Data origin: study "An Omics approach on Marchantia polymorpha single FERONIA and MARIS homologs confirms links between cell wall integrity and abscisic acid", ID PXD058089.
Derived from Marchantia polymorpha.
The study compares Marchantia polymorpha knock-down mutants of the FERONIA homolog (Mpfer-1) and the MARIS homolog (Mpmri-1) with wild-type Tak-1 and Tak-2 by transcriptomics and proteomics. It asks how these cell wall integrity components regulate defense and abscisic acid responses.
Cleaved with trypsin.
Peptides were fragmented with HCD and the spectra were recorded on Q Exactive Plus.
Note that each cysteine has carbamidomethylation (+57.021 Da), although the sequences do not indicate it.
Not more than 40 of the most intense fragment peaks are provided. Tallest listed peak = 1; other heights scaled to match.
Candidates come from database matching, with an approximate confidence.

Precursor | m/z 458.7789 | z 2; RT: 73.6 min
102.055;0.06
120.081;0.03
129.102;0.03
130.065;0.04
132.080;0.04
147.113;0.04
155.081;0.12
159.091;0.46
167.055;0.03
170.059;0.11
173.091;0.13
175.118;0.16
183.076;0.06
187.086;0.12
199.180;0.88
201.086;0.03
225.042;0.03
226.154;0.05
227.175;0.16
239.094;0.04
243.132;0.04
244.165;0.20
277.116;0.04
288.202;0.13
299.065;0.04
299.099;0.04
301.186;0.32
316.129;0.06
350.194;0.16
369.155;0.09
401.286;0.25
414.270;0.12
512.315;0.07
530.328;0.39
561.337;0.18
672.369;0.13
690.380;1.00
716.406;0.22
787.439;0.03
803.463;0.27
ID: LIEFLGPK
Probability: 99%
PTMs: none | Precursor error: +0.3 ppm | Bond coverage: 7 of 7 | Protein: FAD/NAD(P)-binding domain-containing protein (AXG93_3833s1250, A0A176VN79) | Precursor neutral mass: 915.543 Da | Order not shown by the fragments: none
Annotation:
102.055,immonium E
120.081,immonium F
129.102,y(1)-H2O+
147.113,y(1)+
155.081,int(GP)
199.180,a(2)+
226.154,y(2)-H2O+
227.175,b(2)+
243.132,int(IE)
244.165,y(2)+
277.116,int(EF)
301.186,y(3)+
414.270,y(4)+
561.337,y(5)+
672.369,y(6)-H2O+
690.380,y(6)+
803.463,y(7)+